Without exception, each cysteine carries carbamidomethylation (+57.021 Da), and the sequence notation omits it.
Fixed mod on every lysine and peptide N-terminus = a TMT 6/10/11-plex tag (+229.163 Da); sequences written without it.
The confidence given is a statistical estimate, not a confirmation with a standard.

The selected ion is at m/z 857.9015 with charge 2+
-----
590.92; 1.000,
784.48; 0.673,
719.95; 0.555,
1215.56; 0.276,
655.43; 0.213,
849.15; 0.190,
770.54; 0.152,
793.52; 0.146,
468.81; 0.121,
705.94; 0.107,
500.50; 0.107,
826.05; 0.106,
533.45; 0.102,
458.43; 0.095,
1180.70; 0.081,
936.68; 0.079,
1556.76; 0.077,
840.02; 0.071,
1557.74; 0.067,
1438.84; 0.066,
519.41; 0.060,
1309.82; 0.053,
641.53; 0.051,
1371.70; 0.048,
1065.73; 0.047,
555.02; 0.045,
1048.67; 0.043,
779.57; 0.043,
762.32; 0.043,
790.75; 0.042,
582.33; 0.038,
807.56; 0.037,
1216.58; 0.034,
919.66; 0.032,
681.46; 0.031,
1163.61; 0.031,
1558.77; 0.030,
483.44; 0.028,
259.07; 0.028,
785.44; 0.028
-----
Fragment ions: 1215.56 -> y10 | 1371.70 -> y11 +R | 500.50 -> b2 +NR | 807.56 -> b5 +PPL | 936.68 -> b6 +E | 468.81 -> b6(2+) | 1065.73 -> b7 +E | 533.45 -> b7(2+) | 1180.70 -> b8 +D | 590.92 -> b8(2+) | 1309.82 -> b9 +E | 655.43 -> b9(2+) | 1438.84 -> b10 +E | 719.95 -> b10(2+) | 784.48 -> b11(2+) +E | 483.44 -> b2-NH3 | 790.75 -> b5-NH3 | 919.66 -> b6-NH3 | 1048.67 -> b7-NH3 | 1163.61 -> b8-NH3 | 849.15 -> p-H2O(2+) | 1216.58 -> y10 M+1
Best hit: NRPPLEEDEEEE (99%)
Intensity explained: 76%; Backbone bonds with an ion: 9 of 11; Organism: Mus musculus; Stretches of unproven order: P3-L5

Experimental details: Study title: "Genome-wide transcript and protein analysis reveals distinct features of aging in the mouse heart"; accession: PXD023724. Organism(s): Mus musculus. Cross-sectional aging study of hearts from genetically diverse Diversity Outbred mice at 6, 12 and 18 months of age, combining transcriptome and TMT proteome data to find age-related changes and genetic loci modulating them. Ten mice of mixed age and sex were labelled per TMT 10-plex batch, and each batch was fractionated. Conditions of this sample: strain: Diversity Outbred; material: heart; mixed in run: 10 mice of ages 6, 12 and 18 months, both sexes. Enzyme used for proteolysis: trypsin. Mass spectrometer Orbitrap Fusion, fragmentation CID. The fragment scans are low resolution (about ±0.5 m/z).